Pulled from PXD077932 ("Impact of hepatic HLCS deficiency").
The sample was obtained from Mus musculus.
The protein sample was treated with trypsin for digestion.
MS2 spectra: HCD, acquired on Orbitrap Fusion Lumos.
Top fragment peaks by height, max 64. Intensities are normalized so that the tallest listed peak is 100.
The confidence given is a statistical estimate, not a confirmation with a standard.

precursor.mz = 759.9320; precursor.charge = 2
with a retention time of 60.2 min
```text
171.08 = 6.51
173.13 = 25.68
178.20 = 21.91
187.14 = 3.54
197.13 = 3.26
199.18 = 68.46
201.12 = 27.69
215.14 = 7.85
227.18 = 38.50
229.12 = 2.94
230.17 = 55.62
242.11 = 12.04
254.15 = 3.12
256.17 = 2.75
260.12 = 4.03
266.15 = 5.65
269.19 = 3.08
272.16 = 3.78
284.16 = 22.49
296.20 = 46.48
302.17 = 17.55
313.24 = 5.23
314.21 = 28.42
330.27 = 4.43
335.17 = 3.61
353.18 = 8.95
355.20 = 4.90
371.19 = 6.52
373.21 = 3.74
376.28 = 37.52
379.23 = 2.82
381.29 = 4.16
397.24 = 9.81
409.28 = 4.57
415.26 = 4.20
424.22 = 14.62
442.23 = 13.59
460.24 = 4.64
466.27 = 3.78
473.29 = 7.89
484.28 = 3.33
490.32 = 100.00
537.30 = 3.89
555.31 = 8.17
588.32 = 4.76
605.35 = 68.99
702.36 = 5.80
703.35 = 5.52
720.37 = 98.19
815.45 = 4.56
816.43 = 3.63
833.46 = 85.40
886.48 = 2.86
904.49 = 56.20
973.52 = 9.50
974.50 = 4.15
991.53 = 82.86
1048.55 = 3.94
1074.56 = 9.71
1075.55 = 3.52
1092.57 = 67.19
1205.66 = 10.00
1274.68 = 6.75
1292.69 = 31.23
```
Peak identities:
mz,ion
376.28,y1
490.32,y2
605.35,y3
720.37,y4
833.46,y5
904.49,y6
991.53,y7
1092.57,y8
1205.66,y9
1292.69,y10
227.18,b2
314.21,b3
473.29,y2-NH3
588.32,y3-NH3
702.36,y4-H2O
703.35,y4-NH3
815.45,y5-H2O
816.43,y5-NH3
886.48,y6-H2O
973.52,y7-H2O
974.50,y7-NH3
1074.56,y8-H2O
1075.55,y8-NH3
1274.68,y10-H2O
296.20,b3-H2O
409.28,b4-H2O
199.18,a2
173.13,internal-IS-CO
187.14,internal-LT-CO
197.13,internal-LT-H2O
201.12,internal-IS
215.14,internal-LT
229.12,internal-LD
242.11,internal-TSA-H2O
254.15,internal-SAL-H2O
260.12,internal-TSA
272.16,internal-SAL
284.16,internal-SLT-H2O
302.17,internal-SLT
373.21,internal-LTSA
415.26,internal-ISLT
230.17,tag ion
Interpretation: LISLTSALDDNK(tmt) (prob. 99%)
Calculated mass: 1517.8504 Da
Precursor error: -0.6 ppm
Intensity explained: 88%
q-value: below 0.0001
From protein: Mitochondrial proton/calcium exchanger protein (Letm1, Q9Z2I0)
Position in protein: 667-678
Organism: Mus musculus
Stretches of unproven order: none